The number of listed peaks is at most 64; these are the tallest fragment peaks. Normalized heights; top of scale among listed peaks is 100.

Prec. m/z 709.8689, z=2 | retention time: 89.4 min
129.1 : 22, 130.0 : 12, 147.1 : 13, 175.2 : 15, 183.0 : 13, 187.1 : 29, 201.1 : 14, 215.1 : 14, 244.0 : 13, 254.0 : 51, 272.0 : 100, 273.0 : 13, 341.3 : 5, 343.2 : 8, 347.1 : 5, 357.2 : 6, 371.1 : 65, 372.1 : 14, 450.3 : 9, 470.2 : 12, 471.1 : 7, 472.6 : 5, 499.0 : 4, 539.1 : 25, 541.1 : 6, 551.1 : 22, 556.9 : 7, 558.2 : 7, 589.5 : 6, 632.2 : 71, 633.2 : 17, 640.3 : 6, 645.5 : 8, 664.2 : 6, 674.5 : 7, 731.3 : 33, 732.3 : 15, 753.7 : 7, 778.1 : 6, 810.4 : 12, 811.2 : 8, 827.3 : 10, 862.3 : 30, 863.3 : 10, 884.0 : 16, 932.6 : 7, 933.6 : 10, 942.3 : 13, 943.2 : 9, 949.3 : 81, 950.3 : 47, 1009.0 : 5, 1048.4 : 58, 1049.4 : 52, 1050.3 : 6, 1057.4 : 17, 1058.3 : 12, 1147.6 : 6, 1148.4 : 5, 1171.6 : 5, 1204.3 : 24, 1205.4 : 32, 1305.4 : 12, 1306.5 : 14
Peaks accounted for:
175.2  y1
632.2  y6
731.3  y7
862.3  y8
949.3  y9
1048.4  y10
1147.6  y11
1305.4  y13
201.1  b2
272.0  b3
371.1  b4
470.2  b5
357.2  y7-H2O 2+
183.0  b2-H2O
254.0  b3-H2O
539.1  b6-H2O
244.0  a3 or y2-H2O
372.1  b4 iso1
633.2  y6 iso1
732.3  y7 iso1
863.3  y8 iso1
950.3  y9 iso1
1148.4  y11 iso1
What it could be:
1. (ac)-ASAVVSMVPTTASR (high)
Calculated mass: 1417.7235 Da | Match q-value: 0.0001 | Order not fixed by the main ion series: P9-S13

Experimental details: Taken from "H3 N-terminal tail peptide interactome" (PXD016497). The sample was sourced from Xenopus laevis. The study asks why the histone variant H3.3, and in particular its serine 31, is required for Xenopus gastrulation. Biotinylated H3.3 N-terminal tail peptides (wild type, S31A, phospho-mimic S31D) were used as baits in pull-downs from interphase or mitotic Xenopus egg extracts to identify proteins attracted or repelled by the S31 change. The sample: material: egg extract; extract: biotinylated H3.3 N-terminal tail peptide pull-down, streptavidin beads. Digestion protease: trypsin. How were the spectra acquired? On Orbitrap Fusion, using HCD. Fragment masses are of low resolution, good to about 0.5 m/z.